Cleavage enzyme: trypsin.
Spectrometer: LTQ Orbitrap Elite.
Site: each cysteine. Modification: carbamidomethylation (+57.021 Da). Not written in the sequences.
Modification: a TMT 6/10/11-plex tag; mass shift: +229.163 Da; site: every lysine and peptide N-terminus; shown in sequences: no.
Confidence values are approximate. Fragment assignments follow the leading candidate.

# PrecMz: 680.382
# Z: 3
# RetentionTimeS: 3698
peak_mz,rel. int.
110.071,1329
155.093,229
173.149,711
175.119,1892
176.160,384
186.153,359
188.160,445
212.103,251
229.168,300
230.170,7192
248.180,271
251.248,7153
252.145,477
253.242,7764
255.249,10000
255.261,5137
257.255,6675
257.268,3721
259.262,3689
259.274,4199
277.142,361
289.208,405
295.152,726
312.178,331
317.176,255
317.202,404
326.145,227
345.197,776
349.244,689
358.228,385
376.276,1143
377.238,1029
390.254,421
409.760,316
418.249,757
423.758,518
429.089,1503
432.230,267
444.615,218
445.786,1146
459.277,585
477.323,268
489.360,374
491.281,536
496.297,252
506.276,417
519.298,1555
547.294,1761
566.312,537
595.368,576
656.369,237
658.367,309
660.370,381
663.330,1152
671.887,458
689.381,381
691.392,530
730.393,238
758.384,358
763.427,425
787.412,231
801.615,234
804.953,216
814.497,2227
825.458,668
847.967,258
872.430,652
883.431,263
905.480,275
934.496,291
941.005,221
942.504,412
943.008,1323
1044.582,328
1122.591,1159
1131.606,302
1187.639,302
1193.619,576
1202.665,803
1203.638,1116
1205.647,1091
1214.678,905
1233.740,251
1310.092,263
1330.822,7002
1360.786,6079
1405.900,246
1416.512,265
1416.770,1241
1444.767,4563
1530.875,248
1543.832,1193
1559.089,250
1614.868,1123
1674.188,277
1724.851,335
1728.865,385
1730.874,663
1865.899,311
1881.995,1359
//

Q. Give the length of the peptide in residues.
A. It has 15 residues.

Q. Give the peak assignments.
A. 110.071 imm H | 175.119 y1 | 230.170 cleaved tag | 295.152 y2-NH3 | 312.178 y2 | 317.202 a1 | 345.197 b1 | 423.758 b4²⁺ | 432.230 b2 | 459.277 b5²⁺ | 496.297 y4 | 595.368 y5 | 658.367 b9²⁺ | 825.458 y7 | 847.967 y14²⁺ | 1122.591 y10 | 1193.619 y11 | 1214.678 b8 | 1416.770 a10 | 1444.767 b10 | 1543.832 b11 | 1614.868 b12

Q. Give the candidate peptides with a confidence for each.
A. {"DSGKAPAETEVAIHR": 0.99}

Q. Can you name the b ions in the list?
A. b1, b2, b4, b5, b8, b9, b10, b11 and b12.

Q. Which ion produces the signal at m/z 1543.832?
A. m/z 1543.832 is due to b11, that is, the first 11 residues (DSGKAPAETEV), charge 1+.